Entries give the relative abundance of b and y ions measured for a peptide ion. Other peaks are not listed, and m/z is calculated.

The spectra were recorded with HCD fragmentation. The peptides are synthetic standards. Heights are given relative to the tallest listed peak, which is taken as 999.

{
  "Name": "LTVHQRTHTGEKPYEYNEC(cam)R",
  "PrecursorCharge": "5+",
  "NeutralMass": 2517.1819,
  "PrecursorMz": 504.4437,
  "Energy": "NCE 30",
  "msms": [[335.1496, 999, "y2"], [578.2351, 774, "y4"], [464.1922, 745, "y3"], [215.1390, 365, "b2"], [487.2700, 293, "b8++"], [735.6678, 254, "y17+++"], [741.2985, 233, "y5"], [175.1190, 212, "y1"], [689.9816, 209, "y16+++"], [630.8258, 169, "b11++"], [870.3411, 169, "y6"], [647.6586, 149, "b16+++"], [722.8117, 135, "y11++"], [565.7322, 109, "y8++"], [325.1824, 100, "b8+++"]]
}

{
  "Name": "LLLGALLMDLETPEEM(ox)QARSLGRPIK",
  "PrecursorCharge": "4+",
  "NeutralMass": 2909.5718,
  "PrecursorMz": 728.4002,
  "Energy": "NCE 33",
  "msms": [[814.4329, 999, "y14++"], [227.1754, 544, "b2"], [543.2910, 492, "y14+++"], [864.9567, 410, "y15++"], [929.4780, 281, "y16++"], [468.3181, 248, "b5"], [581.4021, 210, "b6"], [1043.5334, 161, "y18++"], [1109.0537, 153, "y19++"], [940.5536, 145, "b9"], [576.9736, 120, "y15+++"], [694.4861, 115, "b7"], [765.9065, 109, "y13++"], [986.0200, 102, "y17++"], [701.3852, 91, "y12++"], [340.2595, 57, "b3"], [1165.5958, 46, "y20++"], [636.8639, 46, "y11++"], [825.5267, 27, "b8"], [397.2809, 27, "b4"], [357.2496, 24, "y3"], [1053.6377, 23, "b10"], [1182.6803, 16, "b11"], [147.1128, 14, "y1"], [570.3722, 14, "y5"], [884.4680, 10, "b24+++"], [563.3462, 8, "y10++"], [770.4883, 8, "y7"], [463.7983, 8, "y8++"]]
}

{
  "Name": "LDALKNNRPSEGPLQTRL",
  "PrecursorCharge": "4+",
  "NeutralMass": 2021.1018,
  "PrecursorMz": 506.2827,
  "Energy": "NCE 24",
  "msms": [[648.3387, 999, "b12++"], [517.3093, 407, "y4"], [389.2507, 178, "y3"], [753.4072, 104, "b14++"], [637.0132, 65, "y17+++"], [630.3933, 65, "y5"], [432.5616, 63, "b12+++"], [598.6709, 48, "y16+++"], [364.2267, 37, "y6++"], [696.8651, 34, "b13++"], [619.8280, 26, "b11++"], [464.9125, 25, "b13+++"], [259.1583, 21, "y4++"], [300.1554, 21, "b3"], [229.1183, 21, "b2"], [631.0096, 21, "b17+++"], [132.1019, 11, "y1"], [502.6072, 11, "b14+++"], [288.2030, 11, "y2"], [392.7374, 9, "y7++"], [413.2395, 7, "b4"], [627.3517, 7, "y11++"], [741.3946, 5, "y13++"], [537.2971, 5, "y14+++"], [545.2934, 4, "b15+++"], [727.4461, 4, "y6"], [555.3067, 4, "b10++"], [463.2643, 4, "b8++"], [817.4365, 4, "b15++"], [574.9918, 3, "y15+++"], [784.4676, 3, "y7"], [413.5544, 3, "b11+++"]]
}

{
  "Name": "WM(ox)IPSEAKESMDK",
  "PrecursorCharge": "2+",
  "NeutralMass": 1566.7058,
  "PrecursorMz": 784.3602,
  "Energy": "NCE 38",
  "msms": [[334.1220, 999, "b2"], [1121.5143, 527, "y10"], [147.1128, 232, "y1"], [262.1397, 171, "y2"], [609.2549, 162, "y5"], [808.3869, 144, "y7"], [1024.4615, 132, "y9"], [480.2122, 131, "y4"], [737.3498, 113, "y6"], [561.2608, 61, "y10++"], [447.2061, 58, "b3"], [1234.5984, 48, "y11"]]
}

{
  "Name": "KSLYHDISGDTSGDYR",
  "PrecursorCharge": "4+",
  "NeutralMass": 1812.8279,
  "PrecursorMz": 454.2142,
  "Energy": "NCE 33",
  "msms": [[338.1823, 999, "y2"], [510.2307, 429, "y4"], [597.2627, 193, "y5"], [175.1190, 183, "y1"], [558.7697, 165, "b10++"], [453.2092, 143, "y3"], [372.6874, 135, "b6++"], [501.2562, 98, "b9++"], [744.3675, 53, "b6"], [472.7455, 53, "b8++"], [429.2294, 52, "b7++"], [299.1350, 42, "y5++"], [629.3406, 28, "b5"], [315.1739, 18, "b5++"], [227.1082, 18, "y3++"], [609.2935, 17, "b11++"], [857.4516, 16, "b7"], [255.6190, 14, "y4++"], [329.2183, 13, "b3"], [1116.5320, 13, "b10"], [216.1343, 13, "b2"], [698.3104, 11, "y6"]]
}

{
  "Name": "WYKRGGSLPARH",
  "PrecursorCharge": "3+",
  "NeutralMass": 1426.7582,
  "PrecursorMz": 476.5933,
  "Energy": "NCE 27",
  "msms": [[621.3467, 999, "y11++"], [480.2677, 985, "y4"], [539.8151, 766, "y10++"], [240.6375, 517, "y4++"], [156.0768, 204, "y1"], [474.7561, 155, "b8++"], [475.7676, 93, "y9++"], [948.5050, 91, "b8"], [383.2150, 82, "y3"], [636.8516, 67, "b11++"], [350.1499, 44, "b2"], [593.3518, 24, "y5"], [297.1795, 20, "y5++"], [418.2141, 19, "b7++"], [835.4210, 16, "b7"], [794.4268, 15, "y8"], [374.6981, 15, "b6++"], [523.2825, 14, "b9++"], [680.3839, 11, "y6"], [317.6766, 10, "b4++"], [312.1779, 9, "y2"]]
}

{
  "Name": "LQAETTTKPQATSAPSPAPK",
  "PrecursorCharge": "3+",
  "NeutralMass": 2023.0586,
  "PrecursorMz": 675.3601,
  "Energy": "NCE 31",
  "msms": [[891.9653, 999, "y18++"], [242.1499, 737, "b2"], [1151.6055, 628, "y12"], [791.9254, 351, "y16++"], [244.1656, 344, "y2"], [856.4467, 294, "y17++"], [313.1870, 207, "b3"], [596.3402, 205, "y6"], [741.4016, 161, "y15++"], [412.2554, 139, "y4"], [754.4094, 91, "y8"], [147.1128, 69, "y1"], [644.3250, 62, "b6"]]
}

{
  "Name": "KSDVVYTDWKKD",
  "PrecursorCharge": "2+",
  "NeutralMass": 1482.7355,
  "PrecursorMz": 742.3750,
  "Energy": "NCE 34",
  "msms": [[262.1397, 999, "y2"], [390.2347, 458, "y3"], [576.3140, 335, "y4"], [908.4360, 335, "b8"], [955.4520, 314, "y7"], [529.2980, 295, "b5"], [331.1612, 289, "b3"], [430.2296, 264, "b4"], [1054.5204, 180, "y8"], [792.3887, 172, "y6"], [216.1343, 168, "b2"], [692.3614, 166, "b6"], [1355.6478, 123, "y11"], [793.4091, 120, "b7"], [1222.6102, 96, "b10"], [1153.5887, 88, "y9"], [691.3409, 88, "y5"], [675.8563, 81, "b11++"], [1094.5153, 79, "b9"], [1268.6157, 60, "y10"], [577.2980, 31, "y9++"]]
}

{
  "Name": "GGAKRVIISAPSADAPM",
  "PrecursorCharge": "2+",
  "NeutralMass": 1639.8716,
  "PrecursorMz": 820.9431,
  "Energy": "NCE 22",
  "msms": [[697.8912, 999, "b15++"], [247.1111, 770, "y2"], [1394.7750, 479, "b15"], [662.3726, 332, "b14++"], [953.5891, 222, "b10"], [688.2971, 221, "y7"], [795.5200, 134, "b8"], [1323.7379, 125, "b14"], [318.1482, 119, "y3"], [746.4175, 112, "b16++"], [846.3662, 63, "y9"], [604.8591, 56, "b13++"], [682.4359, 46, "b7"], [759.3342, 42, "y8"], [1208.7109, 37, "b13"], [882.5519, 36, "b9"], [569.3406, 25, "b12++"], [569.3518, 25, "b6"], [959.4503, 25, "y10"]]
}

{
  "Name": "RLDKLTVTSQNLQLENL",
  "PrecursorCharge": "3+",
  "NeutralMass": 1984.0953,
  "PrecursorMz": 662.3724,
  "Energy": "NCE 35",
  "msms": [[628.8515, 999, "b11++"], [685.3936, 561, "b12++"], [132.1019, 507, "y1"], [246.1448, 408, "y2"], [749.4229, 387, "b13++"], [385.2194, 338, "b3"], [571.8300, 313, "b10++"], [626.3984, 199, "b5"], [507.8008, 153, "b9++"], [513.3143, 149, "b4"], [826.5145, 146, "b7"]]
}

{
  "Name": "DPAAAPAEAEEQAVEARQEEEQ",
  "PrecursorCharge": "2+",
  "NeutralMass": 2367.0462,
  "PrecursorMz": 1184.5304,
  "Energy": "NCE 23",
  "msms": [[971.9349, 999, "y17++"], [426.1983, 961, "b5"], [355.1612, 425, "b4"], [1007.4534, 396, "y18++"], [1018.4436, 256, "y8"], [1111.4958, 228, "b21++"], [889.4010, 170, "y7"], [1046.9745, 150, "b20++"], [818.3639, 141, "y6"], [284.1241, 131, "b3"], [723.3288, 128, "y12++"], [723.3308, 128, "b8"], [1188.5491, 113, "y10"], [1117.5120, 111, "y9"], [1042.9720, 106, "y19++"], [1127.0170, 99, "y21++"], [794.3679, 98, "b9"], [923.4085, 88, "y16++"], [923.4105, 88, "b10"], [1078.4906, 79, "y20++"], [1350.6172, 68, "b14"], [594.2882, 67, "b7"], [1052.4531, 59, "b11"], [1180.5117, 59, "b12"], [982.4532, 59, "b19++"], [1316.6077, 51, "y11"], [1251.5488, 51, "b13"], [523.2511, 42, "b6"], [213.0870, 36, "b2"], [662.2628, 33, "y5"], [147.0764, 30, "y1"], [1445.6503, 28, "y12"]]
}

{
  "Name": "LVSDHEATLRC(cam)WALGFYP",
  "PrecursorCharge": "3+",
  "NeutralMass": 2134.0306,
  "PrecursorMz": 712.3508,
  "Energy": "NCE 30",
  "msms": [[855.4250, 999, "b15++"], [116.0706, 922, "y1"], [928.9592, 600, "b16++"], [770.3723, 327, "b13++"], [826.9143, 261, "b14++"], [279.1339, 252, "y2"], [1011.4805, 149, "y17++"], [1010.4909, 128, "b17++"], [734.8537, 105, "b12++"], [681.3203, 60, "b6"], [552.2776, 45, "b5"], [213.1598, 35, "b2"], [641.8141, 30, "b11++"], [641.8237, 30, "y10++"]]
}

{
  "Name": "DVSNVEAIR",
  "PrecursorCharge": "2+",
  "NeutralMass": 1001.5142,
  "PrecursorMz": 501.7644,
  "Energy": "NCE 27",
  "msms": [[788.4261, 999, "y7"], [488.2827, 331, "y4"], [215.1026, 257, "b2"], [587.3511, 192, "y5"], [701.3940, 170, "y6"], [359.2401, 111, "y3"], [175.1190, 53, "y1"], [302.1347, 48, "b3"], [515.2460, 46, "b5"], [394.7167, 36, "y7++"], [416.1776, 26, "b4"], [288.2030, 23, "y2"], [294.1792, 10, "y5++"], [351.2007, 6, "y6++"], [444.2509, 3, "y8++"], [644.2886, 3, "b6"]]
}

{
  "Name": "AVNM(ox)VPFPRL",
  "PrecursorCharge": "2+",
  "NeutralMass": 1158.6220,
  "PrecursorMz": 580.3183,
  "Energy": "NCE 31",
  "msms": [[629.3770, 999, "y5"], [728.4454, 166, "y6"], [432.1911, 156, "b4"], [285.1557, 120, "b3"], [989.5237, 96, "y8"], [385.2558, 74, "y3"], [171.1128, 53, "b2"], [875.4808, 52, "y7"], [532.3242, 32, "y4"], [531.2595, 20, "b5"], [315.1921, 14, "y5++"], [495.2655, 7, "y8++"], [288.2030, 7, "y2"]]
}